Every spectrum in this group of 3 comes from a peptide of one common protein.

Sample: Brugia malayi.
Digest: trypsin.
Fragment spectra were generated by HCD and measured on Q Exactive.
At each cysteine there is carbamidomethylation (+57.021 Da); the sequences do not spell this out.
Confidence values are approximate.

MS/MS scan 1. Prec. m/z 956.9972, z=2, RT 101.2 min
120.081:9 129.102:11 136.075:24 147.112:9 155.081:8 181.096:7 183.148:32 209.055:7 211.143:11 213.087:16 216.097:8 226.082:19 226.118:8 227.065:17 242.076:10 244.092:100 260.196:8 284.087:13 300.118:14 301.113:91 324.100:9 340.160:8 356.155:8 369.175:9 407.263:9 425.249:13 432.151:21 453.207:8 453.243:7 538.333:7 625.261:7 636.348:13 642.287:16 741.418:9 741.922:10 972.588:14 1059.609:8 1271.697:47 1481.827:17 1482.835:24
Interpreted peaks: 147.112 is y1, 260.196 is y2, 407.263 is y3, 972.588 is y10, 1059.609 is y11, 1271.697 is y13, 636.348 is y13++, 1481.827 is y15, 741.418 is y15++, 244.092 is b2, 301.113 is b3, 432.151 is b4, 642.287 is b6, 129.102 is y1-H2O, 226.082 is b2-H2O, 227.065 is b2-NH3, 284.087 is b3-NH3, 625.261 is b6-NH3, 216.097 is a2, 155.081 is int PG, 183.148 is int PI-CO, 211.143 is int PI, 213.087 is int PD, 226.118 is int PGA, 300.118 is int PDS, 340.160 is int PGAGG, 453.243 is int PGAGGI, 120.081 is imm. F, 741.922 is y15++ iso1, 1482.835 is y15 iso1
Rank 1: NEGMPIPDSPGAGGILFIK 99%

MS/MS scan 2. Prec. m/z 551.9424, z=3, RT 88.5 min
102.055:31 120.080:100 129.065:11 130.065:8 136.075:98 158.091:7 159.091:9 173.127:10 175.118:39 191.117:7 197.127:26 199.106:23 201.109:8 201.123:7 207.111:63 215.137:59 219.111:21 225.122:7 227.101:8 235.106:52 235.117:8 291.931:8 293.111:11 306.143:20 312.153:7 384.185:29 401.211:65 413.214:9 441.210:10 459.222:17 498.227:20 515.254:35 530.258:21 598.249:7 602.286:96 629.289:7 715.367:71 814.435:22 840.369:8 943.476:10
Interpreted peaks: 175.118 is y1, 401.211 is y3, 201.109 is y3++, 515.254 is y4, 602.286 is y5, 715.367 is y6, 814.435 is y7, 943.476 is y8, 840.369 is b7, 158.091 is y1-NH3, 384.185 is y3-NH3, 498.227 is y4-NH3, 225.122 is b2-H2O, 312.153 is b3-H2O, 459.222 is b4-H2O, 530.258 is b5-H2O, 102.055 is a1, 215.137 is a2, 173.127 is int IS-CO, 191.117 is int FA-CO, 199.106 is int PE-CO, 201.123 is int IS, 207.111 is int SF-CO, 219.111 is int FA, 227.101 is int PE, 235.106 is int SF, 293.111 is int YE, 306.143 is int SFA, 120.080 is imm. F, 136.075 is imm. Y
Rank 1: EISFAYEVLSNPER 99%

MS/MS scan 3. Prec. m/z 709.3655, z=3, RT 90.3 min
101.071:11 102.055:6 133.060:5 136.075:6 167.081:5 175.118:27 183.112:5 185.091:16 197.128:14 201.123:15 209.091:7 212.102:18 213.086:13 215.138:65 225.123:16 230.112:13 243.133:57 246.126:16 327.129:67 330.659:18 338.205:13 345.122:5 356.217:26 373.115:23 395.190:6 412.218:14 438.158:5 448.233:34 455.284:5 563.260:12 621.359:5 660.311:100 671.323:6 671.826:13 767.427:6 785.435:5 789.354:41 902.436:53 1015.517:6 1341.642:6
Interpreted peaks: 175.118 is y1, 448.233 is y3, 563.260 is y4, 660.311 is y5, 330.659 is y5++, 789.354 is y6, 902.436 is y7, 1015.517 is y8, 1341.642 is y11, 671.323 is y11++, 243.133 is b2, 356.217 is b3, 455.284 is b4, 785.435 is b7, 225.123 is b2-H2O, 338.205 is b3-H2O, 767.427 is b7-H2O, 102.055 is a1, 215.138 is a2, 183.112 is int VT-H2O, 185.091 is int PD-CO, 201.123 is int VT, 212.102 is int PN, 213.086 is int PD, 230.112 is int TQ, 327.129 is int PND, 373.115 is int PDC, 101.071 is imm. Q
Rank 1: ELIVTTQPNDILEPDCIR 99%

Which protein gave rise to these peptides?
DnaJ protein, putative (Bma-dnj-19, A0A4E9FHB4).

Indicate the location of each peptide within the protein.
EISFAYEVLSNPER (60-73), ELIVTTQPNDILEPDCIR (305-322), NEGMPIPDSPGAGGILFIK (326-344).

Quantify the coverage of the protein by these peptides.
Coverage by residue: 51 of 434 (12%).